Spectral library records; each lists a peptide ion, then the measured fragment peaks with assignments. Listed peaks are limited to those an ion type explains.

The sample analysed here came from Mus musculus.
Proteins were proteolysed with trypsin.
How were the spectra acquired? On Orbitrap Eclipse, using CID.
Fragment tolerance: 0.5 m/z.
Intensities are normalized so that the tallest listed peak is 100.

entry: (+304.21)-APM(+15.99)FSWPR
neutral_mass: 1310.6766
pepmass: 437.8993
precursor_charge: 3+
       m/e  INTENSITY        ion
    272.29         34         y2
    346.84         17       y5^2
    376.32        100         b1
    384.18         37       b4^2
    420.31         26       y6^2
    427.74         92       b5^2
    431.96         64    p-H2O^3
    458.22         53         y3
    468.94         69       y7^2
    511.91         34   b6-H2O^2
    545.35         37         y4
    692.40         55         y5
Conf.: 99%

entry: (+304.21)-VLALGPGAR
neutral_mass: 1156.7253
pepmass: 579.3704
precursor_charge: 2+
       m/e  INTENSITY        ion
    175.26         16         y1
    376.24         43         a1
    404.28         86         b1
    457.08         42         y5
    517.35         62         b2
    588.34         22         b3
    641.32         49         y7
    642.26         19     y7 13C
    701.64         67         b4
    754.28        100         y8
    758.31         86         b5
    983.45         22         b8
Conf.: 99%

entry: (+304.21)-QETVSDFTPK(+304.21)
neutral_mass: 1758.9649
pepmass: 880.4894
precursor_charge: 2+
       m/e  INTENSITY        ion
    548.48        100         y2
    562.29         31         b2
    796.52         51         y4
    831.49         17     b5-H2O
    947.47         19     b6-NH3
    964.31         87         b6
    998.36         16         y6
   1111.46         40         b7
   1212.71         82         b8
Conf.: 99%